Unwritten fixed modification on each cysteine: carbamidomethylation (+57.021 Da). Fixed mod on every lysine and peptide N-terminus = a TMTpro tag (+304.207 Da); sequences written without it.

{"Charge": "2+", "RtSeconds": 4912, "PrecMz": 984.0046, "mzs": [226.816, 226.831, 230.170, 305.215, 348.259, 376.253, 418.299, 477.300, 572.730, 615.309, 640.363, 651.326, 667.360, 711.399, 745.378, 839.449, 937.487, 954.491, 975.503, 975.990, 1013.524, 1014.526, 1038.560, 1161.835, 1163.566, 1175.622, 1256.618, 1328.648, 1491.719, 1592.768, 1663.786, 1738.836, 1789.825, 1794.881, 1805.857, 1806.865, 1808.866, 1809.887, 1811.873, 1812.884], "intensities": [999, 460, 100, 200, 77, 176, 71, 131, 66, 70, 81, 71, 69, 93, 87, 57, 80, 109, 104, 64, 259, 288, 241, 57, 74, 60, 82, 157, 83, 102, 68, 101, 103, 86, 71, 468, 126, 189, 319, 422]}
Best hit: ATYAQDQFAITFMR
Estimated probability: 99%
Precursor error: +0.2 ppm
Share of listed intensity explained: 26%
Protein match: Uncharacterized protein (Bd3702, Q6MH56)
Protein positions: 443-456
Organism: Bdellovibrio bacteriovorus
Labelled peaks: y(5) = 667.360 | y(8) = 1013.524 | y(10) = 1256.618 | b(1) = 376.253 | b(2) = 477.300 | b(3) = 640.363 | b(4) = 711.399 | b(5) = 839.449 | b(6) = 954.491 | a(1) = 348.259 | precursor-NH3 2+ = 975.503 | tag ion = 305.215 | y(8) iso1 = 1014.526

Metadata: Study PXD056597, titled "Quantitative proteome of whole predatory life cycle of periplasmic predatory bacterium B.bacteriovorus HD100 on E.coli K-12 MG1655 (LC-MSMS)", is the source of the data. The biological source of the sample is Bdellovibrio bacteriovorus HD100. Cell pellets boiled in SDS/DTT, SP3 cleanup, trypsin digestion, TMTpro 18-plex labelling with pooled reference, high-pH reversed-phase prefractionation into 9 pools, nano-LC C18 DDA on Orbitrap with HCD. The sample: strain: HD100 and K-12 MG1655; material: cell pellet; genotype: wild type; medium: Ca/HEPES buffer. The sample was digested using trypsin. Instrument | Orbitrap Fusion Lumos.